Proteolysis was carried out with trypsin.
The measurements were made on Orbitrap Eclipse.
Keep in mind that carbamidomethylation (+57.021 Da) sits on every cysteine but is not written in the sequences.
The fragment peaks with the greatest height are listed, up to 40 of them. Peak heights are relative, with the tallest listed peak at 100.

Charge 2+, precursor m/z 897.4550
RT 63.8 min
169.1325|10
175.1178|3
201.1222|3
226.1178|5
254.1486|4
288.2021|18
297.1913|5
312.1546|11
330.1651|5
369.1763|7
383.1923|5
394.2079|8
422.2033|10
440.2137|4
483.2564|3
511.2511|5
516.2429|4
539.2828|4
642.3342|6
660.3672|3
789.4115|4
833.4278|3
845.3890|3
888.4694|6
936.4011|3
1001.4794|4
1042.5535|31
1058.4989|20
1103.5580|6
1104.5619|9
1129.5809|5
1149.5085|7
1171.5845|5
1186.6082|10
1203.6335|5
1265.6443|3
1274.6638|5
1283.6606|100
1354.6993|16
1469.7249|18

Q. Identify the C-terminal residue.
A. Arginine (R).

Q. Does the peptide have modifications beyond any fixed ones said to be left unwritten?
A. No reportable modification.

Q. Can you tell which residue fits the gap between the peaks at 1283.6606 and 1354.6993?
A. Spacing 71.0387 -> alanine (A), residue mass 71.0371.

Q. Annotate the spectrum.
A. y1 +R at 175.1178 | y2 +L at 288.2021 | y6 at 660.3672 | y7 +E at 789.4115 | y10 +PGV at 1042.5535 | y11 +S at 1129.5809 | y12 +G at 1186.6082 | y13 +P at 1283.6606 | y13^2+ at 642.3342 | y14 +A at 1354.6993 | y15 +D at 1469.7249 | y17^2+ +PV at 833.4278 | b3 +AGP at 226.1178 | b5 +VD at 440.2137 | b6 +A at 511.2511 | y13-H2O at 1265.6443 | b5-H2O at 422.2033 | a6 at 483.2564 | int. TV at 201.1222 | int. GPV at 254.1486 | int. PVD at 312.1546 | int. VET at 330.1651 | int. GPVD at 369.1763 | int. PVDA at 383.1923

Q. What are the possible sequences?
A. AGPVDAPGSPGVETVGDLR
Estimated confidence: secure
Also possible: none close